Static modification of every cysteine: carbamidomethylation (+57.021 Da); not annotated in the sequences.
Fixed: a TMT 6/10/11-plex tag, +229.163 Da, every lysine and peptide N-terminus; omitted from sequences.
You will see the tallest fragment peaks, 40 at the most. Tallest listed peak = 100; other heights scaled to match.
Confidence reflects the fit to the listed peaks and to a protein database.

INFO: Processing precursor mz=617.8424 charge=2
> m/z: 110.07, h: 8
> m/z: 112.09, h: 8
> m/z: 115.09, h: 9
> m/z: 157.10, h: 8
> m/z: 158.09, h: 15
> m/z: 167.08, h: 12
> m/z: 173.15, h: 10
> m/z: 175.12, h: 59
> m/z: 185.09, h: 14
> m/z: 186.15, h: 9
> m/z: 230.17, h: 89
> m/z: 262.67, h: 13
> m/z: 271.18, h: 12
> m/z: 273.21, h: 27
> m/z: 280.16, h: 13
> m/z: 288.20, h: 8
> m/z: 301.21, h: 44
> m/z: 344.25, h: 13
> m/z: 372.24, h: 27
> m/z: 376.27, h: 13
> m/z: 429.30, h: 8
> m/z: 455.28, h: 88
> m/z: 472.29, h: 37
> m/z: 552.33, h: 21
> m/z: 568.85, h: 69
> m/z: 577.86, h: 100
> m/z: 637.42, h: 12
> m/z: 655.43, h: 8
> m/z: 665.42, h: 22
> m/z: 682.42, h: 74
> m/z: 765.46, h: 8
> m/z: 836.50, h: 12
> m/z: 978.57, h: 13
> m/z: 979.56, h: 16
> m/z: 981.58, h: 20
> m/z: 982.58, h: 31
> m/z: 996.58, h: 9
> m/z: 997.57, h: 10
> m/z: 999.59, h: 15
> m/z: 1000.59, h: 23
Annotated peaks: y1 175.12, y2 288.20, y4 472.29, y6 682.42, b1 301.21, b2 372.24, y1-NH3 158.09, y2-NH3 271.18, y7-H3PO4 765.46, y8-H3PO4 836.50, b3-H3PO4 455.28, b4-H3PO4 552.33, b5-H3PO4 665.42, a1 273.21, a2 344.25, precursor-H3PO4++ 568.85, PS-CO internal 157.10, PS-H2O internal 167.08, PS internal 185.09, Imm-R-NH3 112.09, whole tag 230.17
Assignment: AAT[+79.9663]PLPSLR
Probability: 99%
Mods: phosphorylation on T3
Monoisotopic mass: 1233.6685 Da
Error: +1.4 ppm
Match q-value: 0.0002
Source protein: TSC22 domain family protein 4 (TSC22D4, Q9Y3Q8)
Taxon: Homo sapiens
Neutral mass: 1233.670 Da
Order not fixed by the main ion series: P4-L5, P6-S7

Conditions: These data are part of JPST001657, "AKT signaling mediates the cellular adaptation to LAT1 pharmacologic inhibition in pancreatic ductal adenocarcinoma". The specimen is from Homo sapiens. Enzymatic digestion was performed using trypsin. Run on Q Exactive.